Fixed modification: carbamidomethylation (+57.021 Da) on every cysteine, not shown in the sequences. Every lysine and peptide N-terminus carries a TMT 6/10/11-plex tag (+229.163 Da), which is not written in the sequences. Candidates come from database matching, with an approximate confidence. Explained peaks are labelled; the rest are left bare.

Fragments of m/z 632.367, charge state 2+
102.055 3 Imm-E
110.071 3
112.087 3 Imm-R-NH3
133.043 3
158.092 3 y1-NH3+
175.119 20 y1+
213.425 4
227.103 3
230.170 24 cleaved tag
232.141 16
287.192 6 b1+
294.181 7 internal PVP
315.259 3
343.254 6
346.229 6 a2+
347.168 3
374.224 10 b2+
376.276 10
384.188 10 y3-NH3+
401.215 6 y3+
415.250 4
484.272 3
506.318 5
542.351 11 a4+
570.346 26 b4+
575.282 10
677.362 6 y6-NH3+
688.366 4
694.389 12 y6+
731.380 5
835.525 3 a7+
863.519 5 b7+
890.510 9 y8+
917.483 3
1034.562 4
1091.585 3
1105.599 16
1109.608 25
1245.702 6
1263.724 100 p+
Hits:
* GSPVPPVPER | 0.99
Modifications: only the fixed ones | Calculated mass: 1262.7186 Da | Cleavages seen: 5 of 9 | Protein's organism: Homo sapiens | Measured neutral mass: 1262.719 Da | Residues whose order the peaks leave open: P3-V4, P5-V7, P8-E9

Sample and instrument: Sample: Homo sapiens. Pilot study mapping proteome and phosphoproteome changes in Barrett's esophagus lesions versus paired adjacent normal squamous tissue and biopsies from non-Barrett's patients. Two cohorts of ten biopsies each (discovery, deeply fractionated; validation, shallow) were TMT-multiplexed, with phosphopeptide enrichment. Cleavage enzyme: trypsin. The experiment used Q Exactive HF-X as its mass spectrometer. Fragments with a clear isotope pattern were recalculated as singly charged ions.